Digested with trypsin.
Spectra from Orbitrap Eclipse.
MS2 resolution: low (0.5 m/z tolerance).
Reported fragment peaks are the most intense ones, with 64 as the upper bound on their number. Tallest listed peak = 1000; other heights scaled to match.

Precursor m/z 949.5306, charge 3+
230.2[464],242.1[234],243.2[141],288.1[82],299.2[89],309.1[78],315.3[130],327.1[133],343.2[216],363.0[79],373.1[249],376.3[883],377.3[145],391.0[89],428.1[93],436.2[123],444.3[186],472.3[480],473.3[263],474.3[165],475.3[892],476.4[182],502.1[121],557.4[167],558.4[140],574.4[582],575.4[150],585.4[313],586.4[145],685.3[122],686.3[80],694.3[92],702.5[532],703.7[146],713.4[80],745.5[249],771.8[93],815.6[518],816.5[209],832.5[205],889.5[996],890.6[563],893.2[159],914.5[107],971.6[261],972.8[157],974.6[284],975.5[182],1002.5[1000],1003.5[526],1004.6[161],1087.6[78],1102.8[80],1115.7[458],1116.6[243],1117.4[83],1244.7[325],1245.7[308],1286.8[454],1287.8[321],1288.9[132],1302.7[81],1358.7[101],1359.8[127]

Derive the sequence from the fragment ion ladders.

The 3+ precursor at m/z 949.5306 corresponds to a neutral mass of 2845.570 Da.

Beginning at water plus a proton (19.018), read the y ions from the C-terminus:
y1 376.3: +357.3 = K(+229.16)
y2 475.3: +99.0 = V
y3 574.4: +99.1 = V
y4 702.5: +128.1 = Q
y5 815.6: +113.1 = L/I
y 971.6: +156.0 = possibly R, or G + V
y 1102.8: +131.2 = M
y 1286.8: +184.0 = possibly A + L/I, or P + S
The last y ion falls 1559.8 short of MH+, which corresponds to a gap, not read here

b ladder, read from the N-terminal end, beginning with a proton (1.007):
b1 343.2: +342.2 = L/I with the terminal +229.16
b2 472.3: +129.1 = E
b3 585.4: +113.1 = L/I
b4 745.5: +160.1 = C(+57.02)
b5 832.5: +87.0 = S
b6 889.5: +57.0 = G
b7 1002.5: +113.0 = L/I
b8 1115.7: +113.2 = L/I
b9 1244.7: +129.0 = E
b 1358.7: +114.0 = tentatively N, or G + G

Across the two ladders, b 1358.7 to the complement of y 1286.8: 202.1 = possibly A + M, or D + S, or T + T

These singly charged ions give only part of the sequence: (tmt)-LELC(cam)SGLLE(114.0 Da)(202.1 Da)(184.0 Da)M(156.0 Da)LQVVK(tmt). L is written for L/I.

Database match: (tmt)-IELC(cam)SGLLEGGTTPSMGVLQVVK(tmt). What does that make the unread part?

114.0 = GG (calculated 114.043)
202.1 = TT (calculated 202.095)
184.0 = PS (calculated 184.085)
156.0 = GV (calculated 156.090)
Whole peptide: calculated 2845.570 Da, measured 2845.570.

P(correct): 99%
Fragment matches: {"a1": 315.3, "b1": 343.2, "y1": 376.3, "y1 13C": 377.3, "a2": 444.3, "b2": 472.3, "y2": 475.3, "y2 13C": 476.4, "a3 or y3-NH3": 557.4, "y3": 574.4, "y3 13C": 575.4, "b3": 585.4, "b3 13C": 586.4, "y11²⁺": 694.3, "y4": 702.5, "y4 13C": 703.7, "b4": 745.5, "y5": 815.6, "y5 13C": 816.5, "b5": 832.5, "b6": 889.5, "b6 13C": 890.6, "y7": 971.6, "y7 13C": 972.8, "a7": 974.6, "b7": 1002.5, "b7 13C": 1003.5, "a8": 1087.6, "y8": 1102.8, "b8": 1115.7, "b8 13C": 1116.6, "b9": 1244.7, "b9 13C": 1245.7, "y10": 1286.8, "y10 13C": 1287.8, "b11": 1358.7}